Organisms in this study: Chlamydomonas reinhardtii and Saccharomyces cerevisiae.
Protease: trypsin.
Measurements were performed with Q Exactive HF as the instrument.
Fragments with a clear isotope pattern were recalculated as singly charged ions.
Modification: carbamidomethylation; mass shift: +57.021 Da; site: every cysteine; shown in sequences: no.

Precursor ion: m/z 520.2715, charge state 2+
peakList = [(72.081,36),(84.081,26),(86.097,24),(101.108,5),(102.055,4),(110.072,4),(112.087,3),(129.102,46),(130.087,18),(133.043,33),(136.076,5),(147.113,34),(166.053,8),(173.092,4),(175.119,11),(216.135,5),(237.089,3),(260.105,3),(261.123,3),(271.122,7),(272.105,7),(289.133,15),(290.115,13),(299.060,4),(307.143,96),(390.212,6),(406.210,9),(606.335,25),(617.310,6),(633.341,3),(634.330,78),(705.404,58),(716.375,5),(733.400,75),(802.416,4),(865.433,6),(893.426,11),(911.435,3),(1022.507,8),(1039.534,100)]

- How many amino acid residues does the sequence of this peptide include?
  8 amino acid residues.

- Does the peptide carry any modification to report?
  No.

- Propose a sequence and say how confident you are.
  RYSNLVCK
Est. probability: 99%

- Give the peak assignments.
  147.113 y1, 307.143 y2, 406.210 y3, 633.341 y5, 261.123 b4++, 634.330 b5, 733.400 b6, 893.426 b7, 129.102 y1-H2O, 130.087 y1-NH3, 289.133 y2-H2O, 290.115 y2-NH3, 865.433 y7-H2O, 617.310 b5-NH3, 716.375 b6-NH3, 606.335 a5, 705.404 a6, 1039.534 parent, 260.105 internal VC, 72.081 imm V, 84.081 imm K-NH3, 86.097 imm L/I, 101.108 imm K, 112.087 imm R-NH3, 133.043 imm C(cam), 136.076 imm Y

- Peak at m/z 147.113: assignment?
  m/z 147.113 is assigned as y1, that is, the last residue (K), charge 1+.

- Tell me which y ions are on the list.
  y1, y2, y3 and y5.

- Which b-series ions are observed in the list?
  b4, b5, b6 and b7.

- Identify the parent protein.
  Small ribosomal subunit protein uS13A (RPS18A, P0CX55, Saccharomyces cerevisiae), residues 41 to 48.